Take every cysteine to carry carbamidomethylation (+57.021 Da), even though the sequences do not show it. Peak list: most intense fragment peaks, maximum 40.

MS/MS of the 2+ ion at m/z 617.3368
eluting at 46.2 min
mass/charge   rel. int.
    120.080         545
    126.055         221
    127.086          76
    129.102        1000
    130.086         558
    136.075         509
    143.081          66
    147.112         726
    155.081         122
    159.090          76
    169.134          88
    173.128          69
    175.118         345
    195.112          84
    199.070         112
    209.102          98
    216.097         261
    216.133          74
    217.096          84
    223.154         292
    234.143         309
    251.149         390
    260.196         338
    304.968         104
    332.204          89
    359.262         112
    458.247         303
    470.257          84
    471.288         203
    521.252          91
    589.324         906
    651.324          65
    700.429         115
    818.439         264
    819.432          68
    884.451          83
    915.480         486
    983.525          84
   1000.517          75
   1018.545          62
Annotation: y1+ +K 147.112, y2+ +S 234.143, y7+ 884.451, y8+ +V 983.525, b2+ +HL 251.149, y1-H2O+ 129.102, y1-NH3+ 130.086, y2-H2O+ 216.133, b3-H2O+ 332.204, a2+ 223.154, immonium W 159.090
ID: HLVHLDWVSK (highly likely, 90%)
PTMs: none
Theoretical neutral mass: 1232.6666 Da
Mass error: -6.1 ppm
Species: Mus musculus
Residues whose order the peaks leave open: H1-L2, H4-V8

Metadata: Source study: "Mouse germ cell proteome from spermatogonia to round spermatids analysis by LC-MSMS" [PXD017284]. Derived from Mus musculus. Sample details: material: male germ cells; fraction: fraction 4. Protease for the digest: trypsin. The measurements used Q Exactive HF as the mass spectrometer and HCD for fragmentation.